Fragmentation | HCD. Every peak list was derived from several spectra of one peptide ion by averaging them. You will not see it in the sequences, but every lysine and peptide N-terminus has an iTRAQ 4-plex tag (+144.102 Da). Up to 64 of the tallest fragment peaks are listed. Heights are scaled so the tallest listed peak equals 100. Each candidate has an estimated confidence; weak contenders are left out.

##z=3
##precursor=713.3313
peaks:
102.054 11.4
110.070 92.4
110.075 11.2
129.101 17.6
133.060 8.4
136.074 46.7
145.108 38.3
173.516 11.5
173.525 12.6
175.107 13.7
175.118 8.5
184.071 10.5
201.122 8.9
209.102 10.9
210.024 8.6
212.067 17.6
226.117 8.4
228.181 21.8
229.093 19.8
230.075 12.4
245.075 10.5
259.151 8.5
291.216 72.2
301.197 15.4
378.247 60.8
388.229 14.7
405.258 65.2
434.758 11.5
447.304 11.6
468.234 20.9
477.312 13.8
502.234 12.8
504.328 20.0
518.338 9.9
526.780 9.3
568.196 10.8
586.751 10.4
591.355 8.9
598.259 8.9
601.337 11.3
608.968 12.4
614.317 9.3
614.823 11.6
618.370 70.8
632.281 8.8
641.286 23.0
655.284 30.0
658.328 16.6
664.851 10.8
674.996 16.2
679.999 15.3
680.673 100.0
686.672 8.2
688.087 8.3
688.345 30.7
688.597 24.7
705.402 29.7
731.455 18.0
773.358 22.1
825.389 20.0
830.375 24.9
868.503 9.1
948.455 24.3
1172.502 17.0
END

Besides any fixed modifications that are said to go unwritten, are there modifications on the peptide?
Yes. Present: phosphorylation on S8.

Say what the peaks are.
291.22 → y(1)+ +K
405.26 → y(2)+ +N
504.33 → y(3)+ +V
618.37 → y(4)+ +N
731.46 → y(5)+ +I
434.76 → y(6)++ +H
468.23 → b(3)+ +HAD
825.39 → b(6)+ +EDI
388.23 → y(2)-NH3+
526.78 → y(8)-H3PO4++
1172.50 → b(9)-H3PO4+
586.75 → b(9)-H3PO4++
655.28 → b(10)-H3PO4++
680.67 → precursor-H3PO4+++
245.08 → DE internal
102.05 → immonium E
110.07 → immonium H
136.07 → immonium Y
145.11 → whole tag

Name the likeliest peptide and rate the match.
1. HADEDIYS[Phospho]DHINVNK	firm